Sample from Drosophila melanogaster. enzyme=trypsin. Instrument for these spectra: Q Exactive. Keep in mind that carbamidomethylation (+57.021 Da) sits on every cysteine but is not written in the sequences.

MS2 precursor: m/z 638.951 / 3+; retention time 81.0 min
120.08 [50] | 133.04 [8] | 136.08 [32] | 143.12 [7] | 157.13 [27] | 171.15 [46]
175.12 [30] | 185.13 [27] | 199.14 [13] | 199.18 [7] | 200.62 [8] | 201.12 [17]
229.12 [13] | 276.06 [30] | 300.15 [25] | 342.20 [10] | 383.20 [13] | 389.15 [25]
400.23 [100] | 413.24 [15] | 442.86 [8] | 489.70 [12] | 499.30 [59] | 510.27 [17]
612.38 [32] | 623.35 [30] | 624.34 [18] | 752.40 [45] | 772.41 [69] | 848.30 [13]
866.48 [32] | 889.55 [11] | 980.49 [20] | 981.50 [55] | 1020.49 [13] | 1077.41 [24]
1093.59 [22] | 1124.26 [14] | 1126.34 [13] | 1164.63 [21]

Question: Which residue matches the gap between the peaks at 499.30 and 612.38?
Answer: The difference is 113.08, which corresponds to leucine or isoleucine (L/I), residue mass 113.08.

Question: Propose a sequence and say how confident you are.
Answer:
1) CDLYDDLTM(ox)CIVPQR (99%)

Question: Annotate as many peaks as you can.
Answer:
175.12 → y(1)
400.23 → y(3)
200.62 → y(3)^2+
499.30 → y(4)
612.38 → y(5)
772.41 → y(6)
1020.49 → y(8)
276.06 → b(2)
389.15 → b(3)
383.20 → y(3)-NH3
133.04 → a(1)
201.12 → int DL-CO
229.12 → int DL
136.08 → immonium Y
Likely also present: LALDLEIATYR, charge 2, m/z 639.36; its peaks: b(2) 185.13, b(4) 413.24, y(4) 510.27, y(5) 623.35, y(6) 752.40, y(9) 1093.59, y(10) 1164.63